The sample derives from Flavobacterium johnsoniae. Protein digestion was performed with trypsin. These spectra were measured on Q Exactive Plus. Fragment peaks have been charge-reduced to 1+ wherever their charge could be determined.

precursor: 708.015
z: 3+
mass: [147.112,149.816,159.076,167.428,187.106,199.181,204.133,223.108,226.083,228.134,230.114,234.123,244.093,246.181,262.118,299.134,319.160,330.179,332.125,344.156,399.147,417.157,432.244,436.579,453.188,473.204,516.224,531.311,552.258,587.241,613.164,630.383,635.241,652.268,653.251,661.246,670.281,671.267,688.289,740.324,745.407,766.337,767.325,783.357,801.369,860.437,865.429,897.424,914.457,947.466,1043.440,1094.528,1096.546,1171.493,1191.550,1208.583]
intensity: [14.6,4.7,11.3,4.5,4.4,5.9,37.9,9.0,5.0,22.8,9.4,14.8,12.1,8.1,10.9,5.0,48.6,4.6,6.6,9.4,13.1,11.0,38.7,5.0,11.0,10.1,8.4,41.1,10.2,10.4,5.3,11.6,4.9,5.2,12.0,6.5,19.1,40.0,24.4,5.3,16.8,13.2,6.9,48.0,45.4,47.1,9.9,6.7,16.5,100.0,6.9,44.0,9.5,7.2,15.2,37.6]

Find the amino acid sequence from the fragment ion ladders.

At charge 3+, a precursor m/z of 708.015 gives a neutral mass of 2121.023 Da.

Series: y; read from: C-terminus; start: water plus a proton (19.018):
y1 147.112: +128.094 = K
y2 204.133: +57.021 = G
y3 319.160: +115.027 = D
y4 432.244: +113.084 = L/I
y5 531.311: +99.067 = V
y6 630.383: +99.072 = V
y7 745.407: +115.024 = D
y8 860.437: +115.030 = D
y9 947.466: +87.029 = S
y10 1094.528: +147.062 = F
y11 1208.583: +114.055 = N
The whole peptide (MH+) lies 913.45 above the last y ion, matching a gap that this step does not resolve

b-ion series, N-terminus onward, starting at 1.007 (a proton):
b2 159.076: +158.069 = a gap that fits A + S, or G + T (order open)
b3 230.114: +71.038 = A
b4 344.156: +114.042 = N
b5 473.204: +129.048 = E
b6 587.241: +114.037 = N
b7 688.289: +101.048 = T
b8 801.369: +113.080 = L/I
b9 914.457: +113.088 = L/I

From these steps alone: {158.069}ANENTLLNFSDDVVLDGK. Read L as L or I.

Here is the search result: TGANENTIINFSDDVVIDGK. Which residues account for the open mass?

TG weighs 158.069, for the gap of 158.069.
Whole peptide: calculated 2121.023 Da, measured 2121.023.

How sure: very strong
Annotation: {"y1": 147.112, "b2": 159.076, "y2-17": 187.106, "y2": 204.133, "NE-18 internal": 226.083, "IN internal": 228.134, "b3": 230.114, "NF-28 internal": 234.123, "NE internal": 244.093, "NF internal": 262.118, "y3": 319.160, "b4": 344.156, "y4": 432.244, "b5": 473.204, "y5": 531.311, "b6": 587.241, "y6": 630.383, "b7-18": 670.281, "b7-17": 671.267, "b7": 688.289, "y7": 745.407, "b8-18": 783.357, "b8": 801.369, "y8": 860.437, "b9-17": 897.424, "b9": 914.457, "y9": 947.466, "y10": 1094.528, "y11-17": 1191.550, "y11": 1208.583}